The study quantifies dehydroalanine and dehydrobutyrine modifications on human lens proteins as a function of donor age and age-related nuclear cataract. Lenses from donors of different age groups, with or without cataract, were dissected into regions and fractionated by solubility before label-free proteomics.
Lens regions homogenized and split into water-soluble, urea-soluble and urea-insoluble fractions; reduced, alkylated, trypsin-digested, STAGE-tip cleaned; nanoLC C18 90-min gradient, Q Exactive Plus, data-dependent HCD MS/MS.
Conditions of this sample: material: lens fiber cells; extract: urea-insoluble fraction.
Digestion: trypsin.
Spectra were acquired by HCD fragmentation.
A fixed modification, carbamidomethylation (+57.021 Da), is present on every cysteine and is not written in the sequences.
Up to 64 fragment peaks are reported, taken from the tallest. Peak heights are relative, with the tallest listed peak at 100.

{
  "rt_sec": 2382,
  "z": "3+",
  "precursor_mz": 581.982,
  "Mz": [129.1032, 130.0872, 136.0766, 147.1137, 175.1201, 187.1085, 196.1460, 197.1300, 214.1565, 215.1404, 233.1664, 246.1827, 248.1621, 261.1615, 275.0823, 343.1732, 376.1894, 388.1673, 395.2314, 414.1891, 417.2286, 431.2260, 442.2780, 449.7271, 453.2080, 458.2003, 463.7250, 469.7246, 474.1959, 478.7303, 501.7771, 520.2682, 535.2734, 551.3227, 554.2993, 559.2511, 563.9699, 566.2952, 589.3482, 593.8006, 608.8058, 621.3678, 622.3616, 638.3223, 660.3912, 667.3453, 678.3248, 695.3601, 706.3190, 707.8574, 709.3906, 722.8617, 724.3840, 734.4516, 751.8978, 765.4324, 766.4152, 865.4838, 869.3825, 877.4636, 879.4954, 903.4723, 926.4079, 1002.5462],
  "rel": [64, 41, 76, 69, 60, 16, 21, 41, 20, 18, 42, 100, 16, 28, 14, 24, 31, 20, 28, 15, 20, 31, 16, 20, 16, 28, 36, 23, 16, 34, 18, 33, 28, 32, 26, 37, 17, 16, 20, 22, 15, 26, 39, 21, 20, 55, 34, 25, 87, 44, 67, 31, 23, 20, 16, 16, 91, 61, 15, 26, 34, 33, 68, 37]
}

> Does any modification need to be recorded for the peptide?
Affirmative: deamidation on N13.

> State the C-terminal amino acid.
R (arginine).

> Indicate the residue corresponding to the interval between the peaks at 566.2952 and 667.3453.
Delta = 101.0501; match: threonine (T) (residue mass 101.0477).

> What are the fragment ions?
175.1201: y1+ +R; 453.2080: y3+ +YN[+0.9840]; 566.2952: y4+ +L; 667.3453: y5+ +T; 766.4152: y6+ +V; 865.4838: y7+ +V; 1002.5462: y8+ +H; 501.7771: y8++; 638.3223: y10++ +CL; 695.3601: y11++ +N; 751.8978: y12++ +L; 724.3840: b6-H2O+; 431.2260: b7-H2O++; 214.1565: a2+; 388.1673: int. LNC; 136.0766: Y immonium

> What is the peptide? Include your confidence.
QLLNCLHVVTLYN[+0.9840]R
How sure: secure
Next best: none

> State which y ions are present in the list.
y1, y3, y4, y5, y6, y7, y8, y10, y11 and y12.

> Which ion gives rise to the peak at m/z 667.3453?
That's y5+ at m/z 667.3453, in other words the last 5 residues (TLYNR), charge 1+.